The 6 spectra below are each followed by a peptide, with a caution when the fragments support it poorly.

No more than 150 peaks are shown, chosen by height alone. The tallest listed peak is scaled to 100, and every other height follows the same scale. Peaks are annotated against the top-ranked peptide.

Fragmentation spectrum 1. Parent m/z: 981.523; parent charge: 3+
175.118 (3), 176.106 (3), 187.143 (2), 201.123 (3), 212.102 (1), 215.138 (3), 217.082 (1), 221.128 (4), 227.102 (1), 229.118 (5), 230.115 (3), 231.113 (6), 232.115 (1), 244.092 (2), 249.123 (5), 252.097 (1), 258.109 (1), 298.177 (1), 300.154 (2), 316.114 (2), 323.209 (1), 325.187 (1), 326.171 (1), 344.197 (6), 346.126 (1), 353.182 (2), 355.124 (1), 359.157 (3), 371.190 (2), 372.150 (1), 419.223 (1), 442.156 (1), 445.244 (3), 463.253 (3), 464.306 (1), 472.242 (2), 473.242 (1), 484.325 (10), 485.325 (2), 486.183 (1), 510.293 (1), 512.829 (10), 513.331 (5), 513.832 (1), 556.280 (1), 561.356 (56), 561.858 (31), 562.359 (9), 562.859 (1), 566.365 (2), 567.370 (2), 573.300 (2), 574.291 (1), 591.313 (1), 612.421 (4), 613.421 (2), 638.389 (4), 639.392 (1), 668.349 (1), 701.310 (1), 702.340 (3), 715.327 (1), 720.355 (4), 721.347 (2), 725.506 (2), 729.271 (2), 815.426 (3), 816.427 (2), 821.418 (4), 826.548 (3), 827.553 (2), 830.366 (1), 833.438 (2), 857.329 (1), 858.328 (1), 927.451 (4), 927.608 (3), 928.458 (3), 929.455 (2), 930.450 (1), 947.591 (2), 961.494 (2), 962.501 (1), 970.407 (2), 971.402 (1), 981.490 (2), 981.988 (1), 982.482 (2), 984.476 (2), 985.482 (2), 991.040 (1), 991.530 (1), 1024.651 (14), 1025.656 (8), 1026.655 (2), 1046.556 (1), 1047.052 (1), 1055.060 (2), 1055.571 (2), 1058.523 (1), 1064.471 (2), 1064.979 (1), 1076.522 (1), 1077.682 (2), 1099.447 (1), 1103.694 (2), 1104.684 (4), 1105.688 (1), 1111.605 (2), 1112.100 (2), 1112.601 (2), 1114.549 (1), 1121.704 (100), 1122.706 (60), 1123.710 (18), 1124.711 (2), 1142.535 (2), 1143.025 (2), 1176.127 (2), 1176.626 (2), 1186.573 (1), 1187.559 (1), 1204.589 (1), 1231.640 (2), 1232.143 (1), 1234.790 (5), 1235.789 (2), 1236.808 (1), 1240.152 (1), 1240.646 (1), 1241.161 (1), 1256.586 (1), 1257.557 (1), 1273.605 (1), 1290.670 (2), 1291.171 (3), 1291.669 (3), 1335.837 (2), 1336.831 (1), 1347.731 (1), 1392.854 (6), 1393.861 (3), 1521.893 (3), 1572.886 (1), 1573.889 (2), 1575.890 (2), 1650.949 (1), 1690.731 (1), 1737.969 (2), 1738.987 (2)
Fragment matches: 175.118 y1; 815.426 y7; 472.242 y8^2; 244.092 b2; 702.340 b6; 463.253 y8-18^2; 556.280 y9-18^2; 1111.605 y18-18^2; 991.040 b16-18^2; 1055.060 b17-18^2; 1204.589 b20-18^2; 816.427 y7 M+1; 1055.571 b17-18^2 M+1; 1112.100 y18-18^2 M+1; 1112.601 y18-18^2 M+2
Call: QDMLTLQIIRIMENIWQNQGLDLR via the M+1 peak
Chance of being right: 0.25
Also possible: TALLSVGPDAVFGPEGSPWEGRLRFQR (prob. 0.15)
Another sequence also explains some of the peaks.

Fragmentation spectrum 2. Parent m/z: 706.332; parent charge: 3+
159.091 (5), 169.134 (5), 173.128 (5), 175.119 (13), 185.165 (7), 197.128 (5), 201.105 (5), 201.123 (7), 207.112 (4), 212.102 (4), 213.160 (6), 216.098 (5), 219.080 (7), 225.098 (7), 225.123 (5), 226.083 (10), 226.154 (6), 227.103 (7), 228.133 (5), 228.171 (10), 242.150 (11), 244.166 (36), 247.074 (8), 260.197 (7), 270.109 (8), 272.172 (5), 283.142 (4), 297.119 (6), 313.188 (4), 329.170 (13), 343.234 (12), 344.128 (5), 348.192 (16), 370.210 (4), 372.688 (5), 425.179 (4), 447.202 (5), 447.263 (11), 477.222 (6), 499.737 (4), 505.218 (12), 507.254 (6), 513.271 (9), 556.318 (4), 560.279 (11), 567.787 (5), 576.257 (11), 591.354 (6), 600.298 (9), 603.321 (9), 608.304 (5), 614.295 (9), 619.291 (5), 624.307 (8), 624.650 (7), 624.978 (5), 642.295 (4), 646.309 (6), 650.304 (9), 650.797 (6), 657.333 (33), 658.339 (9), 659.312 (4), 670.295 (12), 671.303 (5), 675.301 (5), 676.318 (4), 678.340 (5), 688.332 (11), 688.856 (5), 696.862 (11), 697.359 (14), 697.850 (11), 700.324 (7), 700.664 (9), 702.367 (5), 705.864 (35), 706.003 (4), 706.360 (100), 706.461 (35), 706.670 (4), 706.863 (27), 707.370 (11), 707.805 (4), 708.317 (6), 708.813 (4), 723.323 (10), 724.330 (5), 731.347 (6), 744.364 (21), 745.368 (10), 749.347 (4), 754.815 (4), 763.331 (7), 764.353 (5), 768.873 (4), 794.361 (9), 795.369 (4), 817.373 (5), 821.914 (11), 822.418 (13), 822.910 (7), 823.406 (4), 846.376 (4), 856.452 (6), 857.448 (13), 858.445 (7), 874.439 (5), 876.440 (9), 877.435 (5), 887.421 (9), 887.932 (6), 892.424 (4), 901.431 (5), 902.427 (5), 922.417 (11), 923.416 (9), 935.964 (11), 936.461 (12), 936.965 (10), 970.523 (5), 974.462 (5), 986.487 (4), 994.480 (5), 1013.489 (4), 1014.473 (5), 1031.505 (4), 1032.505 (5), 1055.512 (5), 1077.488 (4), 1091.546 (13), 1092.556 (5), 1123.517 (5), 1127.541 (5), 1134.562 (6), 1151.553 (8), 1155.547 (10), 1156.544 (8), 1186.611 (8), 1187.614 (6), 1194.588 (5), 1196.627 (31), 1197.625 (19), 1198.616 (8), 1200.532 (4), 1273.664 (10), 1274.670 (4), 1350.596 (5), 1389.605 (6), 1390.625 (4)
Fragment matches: 175.119 y1; 560.279 y5; 657.333 y6; 329.170 y6^2; 744.364 y7; 372.688 y7^2; 857.448 y8; 970.523 y9; 1196.627 y11; 821.914 y15^2; 935.964 y17^2; 624.307 y17^3; 247.074 b2; 344.128 b3; 219.080 a2; 700.324 prec-18^3; 283.142 int. PGQ; 370.210 int. SGKP; 447.202 int. C[Propionamide]SGK; 658.339 y6 M+1; 700.664 prec-18^3 M+1; 745.368 y7 M+1; 822.418 y15^2 M+1; 858.445 y8 M+1; 936.461 y17^2 M+1; 936.965 y17^2 M+2; 1197.625 y11 M+1
Call: MDPMC[Propionamide]SGKPELLSPGQAER
Chance of being right: 0.70

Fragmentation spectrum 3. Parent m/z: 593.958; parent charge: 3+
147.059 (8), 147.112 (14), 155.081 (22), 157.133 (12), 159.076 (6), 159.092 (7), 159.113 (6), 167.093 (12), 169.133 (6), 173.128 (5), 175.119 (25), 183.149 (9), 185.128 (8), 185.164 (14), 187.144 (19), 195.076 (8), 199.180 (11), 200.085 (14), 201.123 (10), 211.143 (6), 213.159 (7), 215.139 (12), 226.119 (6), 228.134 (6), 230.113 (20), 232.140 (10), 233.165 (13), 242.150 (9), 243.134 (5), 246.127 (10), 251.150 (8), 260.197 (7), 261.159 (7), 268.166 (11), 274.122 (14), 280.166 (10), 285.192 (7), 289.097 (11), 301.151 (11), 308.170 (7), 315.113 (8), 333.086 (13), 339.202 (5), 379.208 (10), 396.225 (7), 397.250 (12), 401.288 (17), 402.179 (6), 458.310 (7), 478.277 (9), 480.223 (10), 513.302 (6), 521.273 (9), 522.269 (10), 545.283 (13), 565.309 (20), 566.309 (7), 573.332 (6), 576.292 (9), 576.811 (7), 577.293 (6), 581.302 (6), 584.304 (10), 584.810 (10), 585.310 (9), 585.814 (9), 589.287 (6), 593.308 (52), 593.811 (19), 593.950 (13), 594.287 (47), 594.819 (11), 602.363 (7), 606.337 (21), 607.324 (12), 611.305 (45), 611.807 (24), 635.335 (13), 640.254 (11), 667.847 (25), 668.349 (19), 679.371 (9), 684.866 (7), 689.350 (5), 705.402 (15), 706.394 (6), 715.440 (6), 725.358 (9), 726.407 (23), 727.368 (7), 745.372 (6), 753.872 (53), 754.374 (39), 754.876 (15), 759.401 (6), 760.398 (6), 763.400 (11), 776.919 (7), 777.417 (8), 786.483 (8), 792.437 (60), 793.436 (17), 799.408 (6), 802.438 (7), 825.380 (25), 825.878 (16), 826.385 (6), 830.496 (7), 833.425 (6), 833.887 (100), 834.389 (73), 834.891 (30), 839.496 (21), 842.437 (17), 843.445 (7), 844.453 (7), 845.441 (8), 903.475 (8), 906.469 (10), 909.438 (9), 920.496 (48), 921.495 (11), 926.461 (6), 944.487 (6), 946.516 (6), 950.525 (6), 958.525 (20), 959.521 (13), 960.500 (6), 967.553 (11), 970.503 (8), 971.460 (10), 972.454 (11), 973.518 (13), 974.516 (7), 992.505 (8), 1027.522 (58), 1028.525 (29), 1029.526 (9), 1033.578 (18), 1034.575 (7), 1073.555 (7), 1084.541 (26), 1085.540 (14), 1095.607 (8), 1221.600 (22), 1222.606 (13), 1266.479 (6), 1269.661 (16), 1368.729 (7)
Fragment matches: 175.119 y1; 401.288 y3; 679.371 y5; 842.437 y6; 970.503 y7; 1027.522 y8; 1221.600 y9; 611.305 y9^2; 667.847 y10^2; 725.358 y11^2; 753.872 y12^2; 833.887 y13^2; 274.122 b2; 825.380 y13-17^2; 246.127 a2; 333.086 int. C[Carbamidomethyl]GD; 480.223 int. GDIH[Carbamidomethyl]; 611.807 y9^2 M+1; 668.349 y10^2 M+1; 754.374 y12^2 M+1; 754.876 y12^2 M+2; 825.878 y13-17^2 M+1; 826.385 y13-17^2 M+2; 834.389 y13^2 M+1; 834.891 y13^2 M+2; 843.445 y6 M+1; 844.453 y6 M+2; 1028.525 y8 M+1; 1029.526 y8 M+2; 1222.606 y9 M+1
Call: IC[Carbamidomethyl]GDIH[Carbamidomethyl]GQYYDLLR
Chance of being right: 0.75

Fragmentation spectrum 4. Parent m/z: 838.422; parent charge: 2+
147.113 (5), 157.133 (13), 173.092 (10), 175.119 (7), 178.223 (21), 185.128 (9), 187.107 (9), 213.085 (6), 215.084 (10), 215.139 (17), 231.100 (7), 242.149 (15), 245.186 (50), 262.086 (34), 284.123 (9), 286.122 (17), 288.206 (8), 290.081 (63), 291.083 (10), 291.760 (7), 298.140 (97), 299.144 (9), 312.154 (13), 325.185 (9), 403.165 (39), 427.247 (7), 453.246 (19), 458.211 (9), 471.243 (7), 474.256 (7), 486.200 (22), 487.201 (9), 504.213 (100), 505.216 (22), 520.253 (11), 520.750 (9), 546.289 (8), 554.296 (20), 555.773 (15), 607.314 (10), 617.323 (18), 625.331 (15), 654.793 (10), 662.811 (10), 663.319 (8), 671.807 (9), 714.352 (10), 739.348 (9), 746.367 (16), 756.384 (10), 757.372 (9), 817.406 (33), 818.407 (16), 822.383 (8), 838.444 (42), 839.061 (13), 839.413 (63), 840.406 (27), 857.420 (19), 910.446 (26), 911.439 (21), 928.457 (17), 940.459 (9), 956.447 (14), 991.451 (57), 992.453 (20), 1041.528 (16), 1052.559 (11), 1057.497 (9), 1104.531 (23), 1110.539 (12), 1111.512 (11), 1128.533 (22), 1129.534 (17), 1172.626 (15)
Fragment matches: none made
Call: no reliable match

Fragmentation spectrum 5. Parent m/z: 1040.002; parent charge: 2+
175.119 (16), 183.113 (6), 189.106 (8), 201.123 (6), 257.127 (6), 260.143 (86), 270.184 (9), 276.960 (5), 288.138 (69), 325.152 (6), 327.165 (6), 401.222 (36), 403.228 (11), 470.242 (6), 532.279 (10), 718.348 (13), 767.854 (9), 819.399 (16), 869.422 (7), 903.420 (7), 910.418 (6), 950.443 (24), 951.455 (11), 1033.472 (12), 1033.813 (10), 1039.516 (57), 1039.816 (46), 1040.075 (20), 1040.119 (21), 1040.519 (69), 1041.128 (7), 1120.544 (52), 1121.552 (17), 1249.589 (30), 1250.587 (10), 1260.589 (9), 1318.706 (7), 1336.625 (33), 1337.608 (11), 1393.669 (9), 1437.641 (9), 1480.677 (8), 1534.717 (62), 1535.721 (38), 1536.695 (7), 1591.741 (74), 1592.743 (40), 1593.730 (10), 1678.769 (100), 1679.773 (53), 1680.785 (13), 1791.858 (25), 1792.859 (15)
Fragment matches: 175.119 y1; 403.228 y3; 532.279 y4; 718.348 y5; 819.399 y6; 950.443 y7; 1120.544 y9; 1249.589 y10; 1336.625 y11; 1534.717 y13; 767.854 y13^2; 1591.741 y14; 1678.769 y15; 1791.858 y16; 288.138 b2; 401.222 b3; 1260.589 b12; 470.242 b4-18; 260.143 a2; 183.113 int. LS-18; 201.123 int. LS; 951.455 y7 M+1; 1121.552 y9 M+1; 1250.587 y10 M+1; 1535.721 y13 M+1; 1592.743 y14 M+1; 1679.773 y15 M+1; 1680.785 y15 M+2; 1792.859 y16 M+1
Call: C[Propionamide]LLSGPTSEGLMTWELDR
Chance of being right: 0.75

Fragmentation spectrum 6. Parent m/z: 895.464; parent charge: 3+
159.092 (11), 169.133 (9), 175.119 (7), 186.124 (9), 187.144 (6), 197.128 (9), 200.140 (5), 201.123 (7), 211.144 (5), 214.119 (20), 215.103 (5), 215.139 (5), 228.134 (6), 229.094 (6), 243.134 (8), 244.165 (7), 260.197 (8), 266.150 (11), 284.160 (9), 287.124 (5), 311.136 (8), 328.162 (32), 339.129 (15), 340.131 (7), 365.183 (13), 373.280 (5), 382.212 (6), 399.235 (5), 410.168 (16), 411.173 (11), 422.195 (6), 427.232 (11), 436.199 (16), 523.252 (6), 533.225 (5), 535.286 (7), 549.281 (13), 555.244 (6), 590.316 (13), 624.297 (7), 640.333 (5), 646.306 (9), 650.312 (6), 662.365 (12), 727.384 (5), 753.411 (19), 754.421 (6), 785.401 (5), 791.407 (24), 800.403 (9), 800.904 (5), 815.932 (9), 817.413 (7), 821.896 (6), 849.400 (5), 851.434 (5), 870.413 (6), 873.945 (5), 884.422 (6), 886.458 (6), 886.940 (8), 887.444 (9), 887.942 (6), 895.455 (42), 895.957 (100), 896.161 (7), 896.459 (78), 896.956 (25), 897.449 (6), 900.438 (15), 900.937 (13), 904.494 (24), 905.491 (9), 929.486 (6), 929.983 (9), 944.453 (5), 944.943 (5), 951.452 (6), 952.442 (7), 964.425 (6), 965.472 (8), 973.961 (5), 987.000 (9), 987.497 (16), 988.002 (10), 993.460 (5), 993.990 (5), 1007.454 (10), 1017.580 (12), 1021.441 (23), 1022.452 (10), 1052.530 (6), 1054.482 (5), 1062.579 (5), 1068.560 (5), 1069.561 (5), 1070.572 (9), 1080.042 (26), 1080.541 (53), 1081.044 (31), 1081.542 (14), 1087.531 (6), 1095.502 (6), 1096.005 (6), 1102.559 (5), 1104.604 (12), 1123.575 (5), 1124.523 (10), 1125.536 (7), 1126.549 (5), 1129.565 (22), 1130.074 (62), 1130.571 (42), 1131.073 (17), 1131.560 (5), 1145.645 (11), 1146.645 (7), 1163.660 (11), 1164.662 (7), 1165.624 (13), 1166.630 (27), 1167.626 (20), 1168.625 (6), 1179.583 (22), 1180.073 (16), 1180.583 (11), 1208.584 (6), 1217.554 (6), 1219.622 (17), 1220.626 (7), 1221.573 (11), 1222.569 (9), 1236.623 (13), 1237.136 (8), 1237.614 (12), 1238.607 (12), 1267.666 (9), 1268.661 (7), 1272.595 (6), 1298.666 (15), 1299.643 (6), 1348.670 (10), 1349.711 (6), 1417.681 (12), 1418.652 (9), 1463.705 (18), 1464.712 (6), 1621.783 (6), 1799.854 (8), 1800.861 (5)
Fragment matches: 260.197 y2; 373.280 y3; 187.144 y3^2; 929.486 y15^2; 987.000 y16^2; 1080.042 y17^2; 1129.565 y18^2; 214.119 b2; 328.162 b3; 427.232 b4; 311.136 b3-17; 186.124 a2; 399.235 a4; 895.455 prec^3; 159.092 immonium W; 929.983 y15^2 M+1; 987.497 y16^2 M+1; 988.002 y16^2 M+2; 1080.541 y17^2 M+1; 1081.044 y17^2 M+2; 1081.542 y17^2 M+3
Call: VNNVVWDLDRPLEED[Methyl]C[Carbamidomethyl]TLELLK
Chance of being right: 0.05
Also possible: VNNVVWDLD[Methyl]RPLEEDC[Carbamidomethyl]TLELLK (prob. 0.05); VNNVVWDLDRPLE[Methyl]EDC[Carbamidomethyl]TLELLK (prob. 0.05); VNNVVWDLDRPLEE[Methyl]DC[Carbamidomethyl]TLELLK (prob. 0.05)
Same sequence; the site is what is uncertain.

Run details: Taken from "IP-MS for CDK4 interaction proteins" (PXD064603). The biological source of the sample is Homo sapiens. Sample conditions: strain: HEK-293T; material: cells; genotype: Flag empty vector; treatment: anti-Flag immunoprecipitation; time: 48 h after transfection; extract: Flag M2-agarose pull-down, SDS-PAGE. The protein sample was treated with trypsin for digestion. Setup: Orbitrap Fusion Lumos, HCD.